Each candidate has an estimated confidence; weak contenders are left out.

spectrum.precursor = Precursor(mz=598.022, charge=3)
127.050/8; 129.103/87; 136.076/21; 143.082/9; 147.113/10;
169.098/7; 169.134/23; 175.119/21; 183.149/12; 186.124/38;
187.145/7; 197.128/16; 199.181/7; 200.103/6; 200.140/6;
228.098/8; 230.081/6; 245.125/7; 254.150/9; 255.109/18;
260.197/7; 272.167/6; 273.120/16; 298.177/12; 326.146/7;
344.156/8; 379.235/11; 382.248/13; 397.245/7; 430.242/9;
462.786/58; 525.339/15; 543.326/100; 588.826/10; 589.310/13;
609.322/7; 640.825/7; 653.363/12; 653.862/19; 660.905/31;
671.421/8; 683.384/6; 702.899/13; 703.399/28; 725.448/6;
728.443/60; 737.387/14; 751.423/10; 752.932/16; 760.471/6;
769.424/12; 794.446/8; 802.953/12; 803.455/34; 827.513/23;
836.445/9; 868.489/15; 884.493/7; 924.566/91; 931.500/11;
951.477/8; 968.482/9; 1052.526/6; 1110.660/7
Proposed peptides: {"[+57.0215]-NTAKPISVPVGKPTLGR": "65%"}
Neutral mass: 1791.044 Da
Marked peaks:
- 543.326: y5
- 924.566: y9
- 728.443: y7
- 462.786: y9(2+)
- 186.124: internal GK
- 660.905: y13(2+)
- 169.134: internal VP-CO
- 827.513: y8
- 175.119: y1
- 255.109: b2-H2O
- 273.120: b2
- 197.128: internal VP
- 868.489: b8
- 382.248: internal PVGK
- 769.424: b7
- 298.177: internal PIS
- 254.150: internal PVG
- 344.156: b3
- 671.421: y6
- 1110.660: y11
- 326.146: b3-H2O
- 245.125: a2
- 397.245: internal PISV
- 200.140: internal AK
- 272.167: y5(2+)
- 760.471: y15(2+)

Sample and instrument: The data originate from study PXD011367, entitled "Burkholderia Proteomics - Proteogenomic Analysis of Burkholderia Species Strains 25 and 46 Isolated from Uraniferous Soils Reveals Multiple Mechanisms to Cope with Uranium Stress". Sample from Burkholderia sp. H5.7(2011). The sample: strain: SRS-46; genome: SAMN08567954; material: cells; treatment: uranyl nitrate; dose: 1000 µM uranium; time: 1 day; medium: 4 M medium with 0.04% yeast extract. Peptides were produced with trypsin as the protease. The experiment used Q Exactive as its mass spectrometer.